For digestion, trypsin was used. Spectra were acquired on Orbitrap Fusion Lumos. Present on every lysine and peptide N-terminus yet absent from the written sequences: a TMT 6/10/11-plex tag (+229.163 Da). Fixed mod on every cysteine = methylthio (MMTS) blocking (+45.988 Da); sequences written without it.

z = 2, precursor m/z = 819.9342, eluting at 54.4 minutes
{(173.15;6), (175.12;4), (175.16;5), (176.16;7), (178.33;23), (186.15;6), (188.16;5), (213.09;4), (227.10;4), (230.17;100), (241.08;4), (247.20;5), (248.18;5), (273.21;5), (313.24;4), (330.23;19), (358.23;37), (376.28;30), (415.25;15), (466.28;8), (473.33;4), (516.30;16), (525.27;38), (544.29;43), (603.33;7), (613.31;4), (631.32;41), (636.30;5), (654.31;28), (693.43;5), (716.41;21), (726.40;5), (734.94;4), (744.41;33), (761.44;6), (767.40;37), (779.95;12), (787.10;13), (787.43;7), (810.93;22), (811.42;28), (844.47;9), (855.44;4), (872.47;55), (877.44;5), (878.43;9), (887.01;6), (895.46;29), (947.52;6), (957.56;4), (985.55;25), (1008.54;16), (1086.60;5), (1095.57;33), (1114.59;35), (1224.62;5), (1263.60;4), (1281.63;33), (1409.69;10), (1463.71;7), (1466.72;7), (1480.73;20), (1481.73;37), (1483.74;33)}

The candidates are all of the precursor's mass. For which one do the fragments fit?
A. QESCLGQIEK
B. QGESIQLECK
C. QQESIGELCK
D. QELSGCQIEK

B fits best.

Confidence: 99%
Peak assignments: 376.28: y1 | 525.27: y2 | 654.31: y3 | 767.40: y4 | 895.46: y5 | 1008.54: y6 | 1095.57: y7 | 1224.62: y8 | 1281.63: y9 | 358.23: b1 | 415.25: b2 | 544.29: b3 | 631.32: b4 | 744.41: b5 | 872.47: b6 | 985.55: b7 | 1114.59: b8 | 1263.60: b9 | 636.30: y3-H2O | 877.44: y5-H2O | 878.43: y5-NH3 | 613.31: b4-H2O | 726.40: b5-H2O | 855.44: b6-NH3 | 330.23: a1 | 516.30: a3 | 603.33: a4 | 716.41: a5 | 844.47: a6 | 957.56: a7 | 1086.60: a8 | 810.93: precursor-H2O 2+ | 811.42: precursor-NH3 2+ | 230.17: intact tag